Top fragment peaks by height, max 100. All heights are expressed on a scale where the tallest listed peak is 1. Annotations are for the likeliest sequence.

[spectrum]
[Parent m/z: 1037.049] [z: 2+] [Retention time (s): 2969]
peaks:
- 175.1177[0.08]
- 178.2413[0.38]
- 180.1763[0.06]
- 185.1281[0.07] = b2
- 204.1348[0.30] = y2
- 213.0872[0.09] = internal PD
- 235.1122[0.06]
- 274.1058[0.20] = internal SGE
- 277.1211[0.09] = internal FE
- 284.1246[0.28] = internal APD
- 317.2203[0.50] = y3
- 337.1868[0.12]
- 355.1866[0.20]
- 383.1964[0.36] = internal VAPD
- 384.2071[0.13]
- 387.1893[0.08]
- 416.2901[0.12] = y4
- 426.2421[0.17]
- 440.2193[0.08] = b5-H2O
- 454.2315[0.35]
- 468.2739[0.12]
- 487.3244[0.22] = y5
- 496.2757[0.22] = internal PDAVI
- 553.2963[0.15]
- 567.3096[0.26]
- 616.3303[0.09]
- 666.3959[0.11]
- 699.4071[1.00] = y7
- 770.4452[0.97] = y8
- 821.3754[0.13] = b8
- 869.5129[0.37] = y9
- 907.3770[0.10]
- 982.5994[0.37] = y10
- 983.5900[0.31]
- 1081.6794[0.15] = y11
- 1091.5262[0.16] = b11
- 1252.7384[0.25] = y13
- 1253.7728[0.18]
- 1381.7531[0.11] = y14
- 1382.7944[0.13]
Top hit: LASGESFEGNVLVAPDAVIGK
Probability correct: 0.99
Alternative assignments: none found
PTMs: none
Chemical formula: C92H149N23O31
Matched intensity: 66%
Bond coverage: 12 of 20
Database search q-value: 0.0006
Protein: Uncharacterized protein (I4F81_007664, A0ACC3C486)
Location: 242-262

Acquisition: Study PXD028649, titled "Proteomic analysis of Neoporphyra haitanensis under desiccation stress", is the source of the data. Organism of origin: Pyropia haitanensis. Freeze-dried thalli lysed in SDT buffer, acetone-precipitated, trypsin-digested, desalted; peptides fractionated and analysed by nano-LC (Easy-nLC 1200, PepMap C18) MS/MS on an Orbitrap Fusion Lumos; label-free quantification. Recorded for this sample: material: thalli; treatment: hydrated (control). Digestion enzyme: trypsin. The peptide ions were fragmented by HCD; the mass spectrometer was Orbitrap Fusion Lumos.